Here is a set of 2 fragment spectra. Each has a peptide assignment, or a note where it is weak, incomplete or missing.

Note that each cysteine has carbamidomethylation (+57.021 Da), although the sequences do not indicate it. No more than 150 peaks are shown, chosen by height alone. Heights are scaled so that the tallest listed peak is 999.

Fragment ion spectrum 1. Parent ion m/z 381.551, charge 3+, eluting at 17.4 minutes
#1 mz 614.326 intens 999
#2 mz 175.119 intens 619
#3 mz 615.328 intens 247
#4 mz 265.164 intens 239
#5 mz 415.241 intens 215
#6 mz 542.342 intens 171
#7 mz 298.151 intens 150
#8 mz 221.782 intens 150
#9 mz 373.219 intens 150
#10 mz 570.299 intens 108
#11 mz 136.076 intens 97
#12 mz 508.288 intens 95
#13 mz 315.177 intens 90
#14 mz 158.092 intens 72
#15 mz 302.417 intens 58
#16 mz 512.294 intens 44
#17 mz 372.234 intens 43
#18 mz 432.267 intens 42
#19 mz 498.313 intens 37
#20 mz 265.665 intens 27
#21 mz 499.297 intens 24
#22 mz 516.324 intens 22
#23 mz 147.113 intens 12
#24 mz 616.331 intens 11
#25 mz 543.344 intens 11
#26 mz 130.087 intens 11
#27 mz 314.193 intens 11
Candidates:
#1 TGRLADPTRR	almost certain, 98%
Mods: none
Backbone bonds with an ion: 5 of 9
Protein: Protein LEG1 homolog (LEG1, Q6P5S2)
Taxon: Homo sapiens
Labelled peaks: 175.119 -> y1, 432.267 -> y3, 265.164 -> y4^2, 315.177 -> b3, 158.092 -> b3^2, 499.297 -> b5, 614.326 -> b6, 314.193 -> y2-NH3, 415.241 -> y3-NH3, 512.294 -> y4-NH3, 298.151 -> b3-NH3, 265.665 -> y4^2 13C, 615.328 -> b6 13C, 616.331 -> b6 13C2

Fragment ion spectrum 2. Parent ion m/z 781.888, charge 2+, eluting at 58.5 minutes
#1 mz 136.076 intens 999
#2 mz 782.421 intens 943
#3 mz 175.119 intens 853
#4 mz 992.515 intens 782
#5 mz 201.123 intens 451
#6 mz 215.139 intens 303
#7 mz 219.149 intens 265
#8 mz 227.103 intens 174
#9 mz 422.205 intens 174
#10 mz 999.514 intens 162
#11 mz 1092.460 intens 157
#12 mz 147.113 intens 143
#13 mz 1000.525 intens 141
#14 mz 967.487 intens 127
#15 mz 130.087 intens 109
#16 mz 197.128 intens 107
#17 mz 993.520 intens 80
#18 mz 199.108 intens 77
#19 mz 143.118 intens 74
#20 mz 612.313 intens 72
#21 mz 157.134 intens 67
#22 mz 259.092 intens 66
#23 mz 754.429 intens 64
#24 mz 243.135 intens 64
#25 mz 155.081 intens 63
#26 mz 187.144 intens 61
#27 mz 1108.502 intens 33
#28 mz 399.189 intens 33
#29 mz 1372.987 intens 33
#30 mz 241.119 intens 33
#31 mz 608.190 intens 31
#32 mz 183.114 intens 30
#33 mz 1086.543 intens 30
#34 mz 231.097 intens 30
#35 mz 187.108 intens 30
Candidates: unknown

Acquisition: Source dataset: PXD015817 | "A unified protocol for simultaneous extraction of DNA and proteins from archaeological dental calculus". Organism(s): Homo sapiens. Proteins were cut into peptides with trypsin. The experiment used Q Exactive as its mass spectrometer.